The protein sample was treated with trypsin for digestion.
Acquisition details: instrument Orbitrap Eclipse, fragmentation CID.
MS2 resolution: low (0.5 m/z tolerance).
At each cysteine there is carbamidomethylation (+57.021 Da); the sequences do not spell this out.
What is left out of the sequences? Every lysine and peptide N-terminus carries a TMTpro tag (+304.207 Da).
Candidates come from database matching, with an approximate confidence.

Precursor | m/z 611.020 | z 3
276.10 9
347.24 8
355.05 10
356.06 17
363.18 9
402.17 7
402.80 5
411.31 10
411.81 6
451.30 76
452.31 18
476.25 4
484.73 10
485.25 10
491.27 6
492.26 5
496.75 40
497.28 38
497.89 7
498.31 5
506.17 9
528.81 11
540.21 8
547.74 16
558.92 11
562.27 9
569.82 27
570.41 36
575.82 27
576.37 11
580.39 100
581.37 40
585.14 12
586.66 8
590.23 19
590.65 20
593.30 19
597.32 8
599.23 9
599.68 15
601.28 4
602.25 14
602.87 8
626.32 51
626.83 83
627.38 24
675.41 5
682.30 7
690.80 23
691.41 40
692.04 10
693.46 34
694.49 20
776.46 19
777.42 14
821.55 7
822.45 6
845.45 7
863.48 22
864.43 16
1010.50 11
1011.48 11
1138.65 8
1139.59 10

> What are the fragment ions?
580.39 [y2], 626.83 [b9++], 451.30 [y1], 581.37 [y2 M+1], 496.75 [b7-H2O++], 693.46 [y3], 575.82 [y7-H2O++], 569.82 [b8++], 690.80 [b10++], 863.48 [b6], 776.46 [b5], 452.31 [y1 M+1], 864.43 [b6 M+1], 585.14 [y7++], 1010.50 [b7], 484.73 [y5++], 411.31 [y4++], 1138.65 [b8], 347.24 [y3++], 845.45 [b6-H2O], 821.55 [y4], 491.27 [b2], 675.41 [y3-H2O]

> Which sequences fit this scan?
{"SVDGLSFQLEK": 0.99}

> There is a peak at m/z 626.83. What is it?
m/z 626.83 is b9++: the first 9 residues (SVDGLSFQL), charge 2+.

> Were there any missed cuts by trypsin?
None present.

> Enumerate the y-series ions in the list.
y1, y2, y3, y4, y5 and y7.